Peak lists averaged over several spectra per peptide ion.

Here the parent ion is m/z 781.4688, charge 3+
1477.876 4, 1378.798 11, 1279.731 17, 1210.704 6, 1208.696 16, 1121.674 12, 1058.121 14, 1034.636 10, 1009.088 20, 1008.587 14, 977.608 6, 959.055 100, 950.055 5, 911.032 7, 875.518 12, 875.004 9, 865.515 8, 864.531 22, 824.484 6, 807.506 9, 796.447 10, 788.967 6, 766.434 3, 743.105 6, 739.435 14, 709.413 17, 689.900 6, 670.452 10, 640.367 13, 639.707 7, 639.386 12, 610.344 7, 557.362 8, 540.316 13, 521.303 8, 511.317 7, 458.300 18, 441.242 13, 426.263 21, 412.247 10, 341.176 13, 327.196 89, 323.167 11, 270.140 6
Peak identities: {"458.300": "y4", "557.362": "y5 +V", "670.452": "y6 +L", "807.506": "y7 +H", "864.531": "y8 +G", "977.608": "y9 +I", "1034.636": "y10 +G", "1121.674": "y11 +S", "1208.696": "y12 +S", "1279.731": "y13 +A", "640.367": "y13 2+", "1378.798": "y14 +V", "689.900": "y14 2+", "1477.876": "y15 +V", "739.435": "y15 2+", "788.967": "y16 2+ +V", "824.484": "y17 2+ +A", "875.004": "y18 2+ +T", "959.055": "y20 2+ +PA", "1008.587": "y21 2+ +V", "1058.121": "y22 2+ +V", "327.196": "b3 +VQV", "426.263": "b4 +V", "766.434": "b8", "950.055": "y20-H2O 2+", "270.140": "int. PAT", "341.176": "int. PATA", "875.518": "y18 2+ M+1", "1009.088": "y21 2+ M+1"}
Candidates:
1) VQVVPATAVVVASSGIGHLVGLIR (confident)
Share of listed intensity explained: 78% | Bond coverage: 18 of 23 | Residues the ladder does not order: V1-Q2, P5-A6, G21-R24

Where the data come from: The sample was taken from Zea mays. Peptide fragmentation: CID.